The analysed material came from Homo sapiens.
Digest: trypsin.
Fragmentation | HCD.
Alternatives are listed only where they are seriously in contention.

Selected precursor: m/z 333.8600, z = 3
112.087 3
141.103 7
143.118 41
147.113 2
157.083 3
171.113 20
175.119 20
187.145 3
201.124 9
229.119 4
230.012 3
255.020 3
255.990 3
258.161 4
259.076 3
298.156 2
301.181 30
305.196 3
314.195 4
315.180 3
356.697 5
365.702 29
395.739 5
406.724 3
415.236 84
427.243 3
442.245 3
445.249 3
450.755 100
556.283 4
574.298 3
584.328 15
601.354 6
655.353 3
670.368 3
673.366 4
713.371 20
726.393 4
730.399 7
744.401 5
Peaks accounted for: y8(2+) at 450.76, y7(2+) at 415.24, a2 at 143.12, y5(2+) at 301.18, y6(2+) at 365.70, b2 at 171.11, y1 at 175.12, y6-NH3 at 713.37, y5-NH3 at 584.33, internal VE-CO at 201.12, y6 at 730.40, y5 at 601.35, y6-H2O(2+) at 356.70, internal VE at 229.12, y2-NH3 at 314.20, y7-NH3(2+) at 406.72, y8-NH3(2+) at 442.25, internal GNVR at 427.24, immonium R-NH3 at 112.09
Candidates: {"VAVEGNVRR": "high"}
Molecular formula: C41H74N16O13
Mass error: -3.9 ppm
Bonds covered: 5 of 8
Taxon: Homo sapiens
Neutral mass: 998.558 Da